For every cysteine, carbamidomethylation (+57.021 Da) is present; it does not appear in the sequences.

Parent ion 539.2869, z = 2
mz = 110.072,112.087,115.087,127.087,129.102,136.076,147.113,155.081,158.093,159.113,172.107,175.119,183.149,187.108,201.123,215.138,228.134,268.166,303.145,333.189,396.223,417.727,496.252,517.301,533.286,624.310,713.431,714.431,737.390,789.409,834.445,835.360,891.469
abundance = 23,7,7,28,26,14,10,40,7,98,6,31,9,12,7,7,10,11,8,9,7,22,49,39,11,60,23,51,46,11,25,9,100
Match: SVGPLQYASR (high, 99%)
Mods: none
Chemical formula: C47H76N14O15
Annotation: 175.119 y1; 333.189 y3; 496.252 y4; 624.310 y5; 737.390 y6; 834.445 y7; 417.727 y7²⁺; 891.469 y8; 187.108 b2; 158.093 y1-NH3; 159.113 a2; 127.087 int GP-CO; 155.081 int GP; 268.166 int GPL; 396.223 int GPLQ; 112.087 immonium R-NH3; 136.076 immonium Y

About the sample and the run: Sampled organism(s): Mus musculus. Experimental condition: strain: NIH3T3; material: cell lysate; extract: biotinylated 20(S)-hydroxycholesterol probe pulldown. The proteins had been digested by trypsin. Fragmentation type: HCD.